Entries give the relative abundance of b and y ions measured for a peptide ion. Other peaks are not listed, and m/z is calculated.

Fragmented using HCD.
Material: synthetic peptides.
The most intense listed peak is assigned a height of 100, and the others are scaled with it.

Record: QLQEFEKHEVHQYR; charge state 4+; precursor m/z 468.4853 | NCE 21
m/z=233.624, I=5 = y3^2
m/z=242.150, I=10 = b2
m/z=302.154, I=15 = y4^2
m/z=323.495, I=10 = y7^3
m/z=351.688, I=50 = y5^2
m/z=366.193, I=15 = y8^3
m/z=409.207, I=10 = y9^3
m/z=458.230, I=60 = y10^3
m/z=466.241, I=20 = y3
m/z=469.233, I=80 = b11^3
m/z=484.738, I=20 = y7^2
m/z=501.244, I=100 = y11^3
m/z=543.930, I=100 = y12^3
m/z=548.786, I=10 = y8^2
m/z=581.625, I=35 = y13^3
m/z=585.283, I=15 = b9^2
m/z=603.300, I=5 = y4
m/z=613.307, I=10 = y9^2
m/z=686.841, I=5 = y10^2

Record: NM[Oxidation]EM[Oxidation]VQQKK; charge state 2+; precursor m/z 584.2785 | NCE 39
m/z=147.113, I=80 = y1
m/z=262.086, I=100 = b2
m/z=275.208, I=59 = y2
m/z=389.218, I=5 = y6^2
m/z=391.128, I=36 = b3
m/z=403.266, I=36 = y3
m/z=453.739, I=12 = y7^2
m/z=527.257, I=16 = y8^2
m/z=531.325, I=41 = y4
m/z=538.164, I=23 = b4
m/z=630.393, I=69 = y5
m/z=637.232, I=5 = b5
m/z=777.429, I=41 = y6
m/z=906.471, I=39 = y7

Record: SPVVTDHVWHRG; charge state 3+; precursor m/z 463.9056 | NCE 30
m/z=185.092, I=30 = b2
m/z=232.140, I=10 = y2
m/z=284.160, I=14 = b3
m/z=327.677, I=5 = y5^2
m/z=368.685, I=4 = b7^2
m/z=369.199, I=25 = y3
m/z=396.207, I=35 = y6^2
m/z=453.720, I=11 = y7^2
m/z=504.244, I=44 = y8^2
m/z=553.778, I=100 = y9^2
m/z=555.279, I=69 = y4
m/z=599.304, I=3 = b6
m/z=603.312, I=80 = y10^2
m/z=651.839, I=10 = y11^2
m/z=654.347, I=28 = y5
m/z=791.406, I=10 = y6
m/z=906.433, I=6 = y7
m/z=1007.481, I=11 = y8

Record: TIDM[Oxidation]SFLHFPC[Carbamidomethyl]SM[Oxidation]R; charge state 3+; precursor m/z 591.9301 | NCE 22
m/z=215.139, I=13 = b2
m/z=330.166, I=1 = b3
m/z=333.639, I=1 = y5^2
m/z=407.173, I=1 = y6^2
m/z=475.702, I=1 = y7^2
m/z=481.226, I=2 = b8^2
m/z=554.760, I=1 = b9^2
m/z=605.778, I=1 = y9^2
m/z=649.294, I=5 = y10^2
m/z=666.270, I=5 = y5
m/z=722.812, I=5 = y11^2
m/z=780.326, I=100 = y12^2
m/z=813.338, I=2 = y6
m/z=836.868, I=2 = y13^2

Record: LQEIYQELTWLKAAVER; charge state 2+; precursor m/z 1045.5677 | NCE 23
m/z=175.119, I=42 = y1
m/z=242.150, I=15 = b2
m/z=371.193, I=50 = b3
m/z=403.230, I=14 = y3
m/z=474.267, I=25 = y4
m/z=484.277, I=23 = b4
m/z=545.304, I=96 = y5
m/z=673.399, I=75 = y6
m/z=786.483, I=54 = y7
m/z=803.933, I=24 = y13^2
m/z=860.475, I=44 = y14^2
m/z=904.441, I=19 = b7
m/z=924.996, I=97 = y15^2
m/z=972.562, I=62 = y8
m/z=1017.525, I=100 = b8
m/z=1073.610, I=71 = y9
m/z=1118.573, I=20 = b9
m/z=1186.694, I=52 = y10
m/z=1304.652, I=14 = b10
m/z=1315.737, I=25 = y11
m/z=1443.795, I=21 = y12
m/z=1606.859, I=16 = y13

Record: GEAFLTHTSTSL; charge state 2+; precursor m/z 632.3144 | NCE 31
m/z=110.071, I=21 = H immonium
m/z=132.102, I=25 = y1
m/z=187.071, I=100 = b2
m/z=219.134, I=66 = y2
m/z=258.108, I=71 = b3
m/z=405.177, I=7 = b4
m/z=523.251, I=21 = b10^2
m/z=645.320, I=19 = y6
m/z=746.368, I=48 = y7
m/z=857.415, I=16 = b8
m/z=859.452, I=53 = y8
m/z=944.447, I=10 = b9
m/z=1006.520, I=35 = y9
m/z=1045.495, I=11 = b10
m/z=1077.557, I=30 = y10

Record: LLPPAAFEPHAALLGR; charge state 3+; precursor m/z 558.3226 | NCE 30
m/z=175.119, I=5 = y1
m/z=227.175, I=22 = b2
m/z=232.140, I=5 = y2
m/z=345.224, I=7 = y3
m/z=369.224, I=15 = y7^2
m/z=417.751, I=83 = y8^2
m/z=458.309, I=15 = y4
m/z=482.272, I=5 = y9^2
m/z=529.346, I=41 = y5
m/z=555.806, I=10 = y10^2
m/z=591.325, I=22 = y11^2
m/z=600.383, I=63 = y6
m/z=626.844, I=32 = y12^2
m/z=675.370, I=88 = y13^2
m/z=723.896, I=100 = y14^2
m/z=737.442, I=10 = y7
m/z=834.494, I=56 = y8
m/z=963.537, I=12 = y9
m/z=1110.605, I=7 = y10
m/z=1181.643, I=5 = y11
m/z=1252.680, I=5 = y12

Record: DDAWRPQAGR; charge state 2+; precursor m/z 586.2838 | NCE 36
m/z=175.119, I=15 = y1
m/z=231.061, I=15 = b2
m/z=232.140, I=2 = y2
m/z=264.648, I=2 = y5^2
m/z=302.098, I=8 = b3
m/z=303.178, I=3 = y3
m/z=342.699, I=4 = y6^2
m/z=431.236, I=2 = y4
m/z=435.738, I=4 = y7^2
m/z=471.257, I=100 = y8^2
m/z=488.178, I=3 = b4
m/z=528.289, I=66 = y5
m/z=528.770, I=52 = y9^2
m/z=644.279, I=10 = b5
m/z=869.390, I=4 = b7
m/z=940.427, I=2 = b8
m/z=997.449, I=7 = b9

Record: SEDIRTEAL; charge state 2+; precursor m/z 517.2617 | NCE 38
m/z=132.102, I=41 = y1
m/z=203.139, I=16 = y2
m/z=217.082, I=38 = b2
m/z=332.109, I=18 = b3
m/z=351.674, I=2 = b6^2
m/z=589.330, I=31 = y5
m/z=601.294, I=9 = b5
m/z=702.414, I=63 = y6
m/z=817.441, I=100 = y7
m/z=831.384, I=44 = b7
m/z=902.421, I=10 = b8
m/z=946.484, I=4 = y8

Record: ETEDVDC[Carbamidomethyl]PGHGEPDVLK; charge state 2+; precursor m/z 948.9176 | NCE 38
m/z=147.113, I=63 = y1
m/z=231.098, I=30 = b2
m/z=260.197, I=64 = y2
m/z=359.265, I=29 = y3
m/z=360.140, I=3 = b3
m/z=447.738, I=3 = y8^2
m/z=474.292, I=7 = y4
m/z=475.167, I=26 = b4
m/z=524.775, I=12 = y10^2
m/z=571.345, I=100 = y5
m/z=574.235, I=7 = b5
m/z=604.790, I=7 = y11^2
m/z=689.262, I=7 = b6
m/z=700.388, I=6 = y6
m/z=757.409, I=49 = y7
m/z=894.468, I=20 = y8
m/z=951.489, I=16 = y9
m/z=1048.542, I=67 = y10
m/z=1140.426, I=3 = b10
m/z=1197.448, I=7 = b11
m/z=1208.573, I=14 = y11
m/z=1323.600, I=17 = y12
m/z=1326.490, I=9 = b12
m/z=1538.570, I=7 = b14

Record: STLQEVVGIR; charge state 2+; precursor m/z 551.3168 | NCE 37
m/z=175.119, I=32 = y1
m/z=189.087, I=28 = b2
m/z=288.203, I=5 = y2
m/z=302.171, I=3 = b3
m/z=345.224, I=42 = y3
m/z=430.230, I=2 = b4
m/z=444.293, I=44 = y4
m/z=543.361, I=56 = y5
m/z=559.272, I=2 = b5
m/z=672.404, I=100 = y6
m/z=800.462, I=87 = y7
m/z=913.547, I=35 = y8

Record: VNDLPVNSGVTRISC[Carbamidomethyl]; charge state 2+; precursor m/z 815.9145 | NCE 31
m/z=179.048, I=4 = y1
m/z=214.119, I=13 = b2
m/z=266.081, I=4 = y2
m/z=329.146, I=90 = b3
m/z=442.230, I=7 = b4
m/z=535.266, I=2 = y4
m/z=539.282, I=2 = b5
m/z=595.303, I=23 = y11^2
m/z=636.313, I=7 = y5
m/z=651.845, I=4 = y12^2
m/z=735.382, I=4 = y6
m/z=792.403, I=11 = y7
m/z=879.435, I=12 = y8
m/z=993.478, I=20 = y9
m/z=1092.547, I=8 = y10
m/z=1189.599, I=100 = y11
m/z=1302.683, I=3 = y12
m/z=1417.710, I=4 = y13